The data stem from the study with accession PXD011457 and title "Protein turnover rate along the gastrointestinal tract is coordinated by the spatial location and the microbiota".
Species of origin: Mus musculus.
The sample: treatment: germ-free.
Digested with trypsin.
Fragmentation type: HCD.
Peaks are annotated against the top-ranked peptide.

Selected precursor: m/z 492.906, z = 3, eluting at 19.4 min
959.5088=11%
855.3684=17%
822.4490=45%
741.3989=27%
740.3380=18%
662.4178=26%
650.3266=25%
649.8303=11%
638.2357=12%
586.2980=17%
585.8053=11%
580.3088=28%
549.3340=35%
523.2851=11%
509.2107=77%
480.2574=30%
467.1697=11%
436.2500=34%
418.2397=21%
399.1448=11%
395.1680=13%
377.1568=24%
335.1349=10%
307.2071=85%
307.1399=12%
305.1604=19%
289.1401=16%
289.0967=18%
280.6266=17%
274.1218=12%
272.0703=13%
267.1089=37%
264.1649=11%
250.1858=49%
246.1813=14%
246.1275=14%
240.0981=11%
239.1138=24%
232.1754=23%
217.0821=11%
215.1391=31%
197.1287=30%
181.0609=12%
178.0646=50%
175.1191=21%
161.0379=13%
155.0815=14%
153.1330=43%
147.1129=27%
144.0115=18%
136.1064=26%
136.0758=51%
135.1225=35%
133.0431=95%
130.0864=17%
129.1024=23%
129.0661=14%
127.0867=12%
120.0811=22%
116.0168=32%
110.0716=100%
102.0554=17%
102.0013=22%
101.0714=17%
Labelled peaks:
m/z 101.0714: immonium Q
m/z 102.0554: immonium E
m/z 110.0716: immonium H
m/z 127.0867: internal-GP-CO
m/z 133.0431: a1
m/z 135.1225: y1-H2O
m/z 136.1064: y1-NH3
m/z 153.1330: y1
m/z 155.0815: internal-GP
m/z 232.1754: y2-H2O
m/z 239.1138: internal-TH
m/z 246.1275: internal-C(cam)I-CO
m/z 250.1858: y2
m/z 272.0703: b2-NH3
m/z 274.1218: internal-C(cam)I
m/z 289.0967: b2
m/z 307.2071: y3
m/z 399.1448: b3-H2O
m/z 418.2397: y4-H2O
m/z 436.2500: y4
m/z 480.2574: y8++
m/z 549.3340: y5
m/z 585.8053: y10-H2O++
m/z 586.2980: y10-NH3++
m/z 638.2357: b5-NH3
m/z 649.8303: y11-H2O++
m/z 650.3266: y11-NH3++
m/z 662.4178: y6
m/z 822.4490: y7
m/z 959.5088: y8
Peptide: C(cam)QQTHC(cam)IIEGPK(+6)
ID confidence: confident, 99%
Alternatives: n/a
Modified residues: carbamidomethylation on C1, carbamidomethylation on C6 and a heavy SILAC label on K12 | Calculated monoisotopic mass: 1475.6956 Da | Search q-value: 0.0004 | Measured neutral mass: 1475.696 Da